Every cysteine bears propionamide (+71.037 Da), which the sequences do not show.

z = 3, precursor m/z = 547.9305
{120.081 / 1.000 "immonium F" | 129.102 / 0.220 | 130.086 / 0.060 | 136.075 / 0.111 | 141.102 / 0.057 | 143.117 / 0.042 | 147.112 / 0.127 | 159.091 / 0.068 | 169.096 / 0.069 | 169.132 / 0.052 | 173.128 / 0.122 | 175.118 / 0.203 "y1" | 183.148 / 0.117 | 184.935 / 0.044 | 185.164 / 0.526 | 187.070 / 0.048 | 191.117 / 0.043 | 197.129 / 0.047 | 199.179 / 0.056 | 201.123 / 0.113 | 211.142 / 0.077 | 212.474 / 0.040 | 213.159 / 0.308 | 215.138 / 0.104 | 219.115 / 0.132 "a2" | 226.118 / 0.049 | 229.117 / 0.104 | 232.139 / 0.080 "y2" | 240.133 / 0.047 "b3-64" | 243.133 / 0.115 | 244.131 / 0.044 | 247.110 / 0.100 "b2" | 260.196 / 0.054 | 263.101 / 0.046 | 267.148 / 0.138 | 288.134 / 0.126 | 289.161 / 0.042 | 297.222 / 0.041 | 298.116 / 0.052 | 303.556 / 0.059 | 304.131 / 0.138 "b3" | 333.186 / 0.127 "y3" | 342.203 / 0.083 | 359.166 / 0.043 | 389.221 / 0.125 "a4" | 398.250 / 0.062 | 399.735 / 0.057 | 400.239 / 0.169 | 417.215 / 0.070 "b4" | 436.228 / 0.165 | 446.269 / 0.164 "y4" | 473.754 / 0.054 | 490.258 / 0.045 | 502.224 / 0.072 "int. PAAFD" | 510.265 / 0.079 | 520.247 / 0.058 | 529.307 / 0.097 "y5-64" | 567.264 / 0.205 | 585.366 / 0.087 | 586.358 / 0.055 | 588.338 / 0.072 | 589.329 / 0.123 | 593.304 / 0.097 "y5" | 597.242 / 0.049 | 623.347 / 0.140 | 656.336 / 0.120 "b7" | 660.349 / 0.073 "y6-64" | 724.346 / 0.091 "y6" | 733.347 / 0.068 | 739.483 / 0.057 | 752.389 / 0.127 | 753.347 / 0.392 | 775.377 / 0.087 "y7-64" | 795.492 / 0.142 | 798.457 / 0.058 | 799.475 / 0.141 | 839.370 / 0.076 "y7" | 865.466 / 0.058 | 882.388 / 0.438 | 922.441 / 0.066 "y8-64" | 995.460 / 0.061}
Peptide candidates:
* M[Oxidation]VGIPAAFDMM[Oxidation]LTGR (fairly high, 95%)
* M[Oxidation]VGIPAAFDM[Oxidation]MLTGR (very low, 5%)
Positional isomers that this scan does not fully resolve.
Chemical formula: C70H116N18O21S3
Monoisotopic mass: 1640.7725 Da
Mass error: -1.7 ppm
Cleavages seen: 11 of 14
Protein match: enoyl-CoA hydratase (HADHA, A0A3Q1NDR1)
Neutral mass: 1640.770 Da
Order taken from the database: M1-V2, P5-A7
Another precursor seems to contribute: VLEWMFNR [z=2] - b2 213.159, y2 289.161, b3 342.203, y3 436.228, y4 567.264, y5 753.347, y6 882.388

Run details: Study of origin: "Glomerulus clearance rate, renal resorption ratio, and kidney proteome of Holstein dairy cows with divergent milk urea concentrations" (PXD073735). The material is from Bos taurus. Experimental condition: strain: German Holstein; material: kidney cortex and medulla; medium: total mixed ration, 15% crude protein. Proteolysis: trypsin. Acquisition instrument: Q Exactive HF.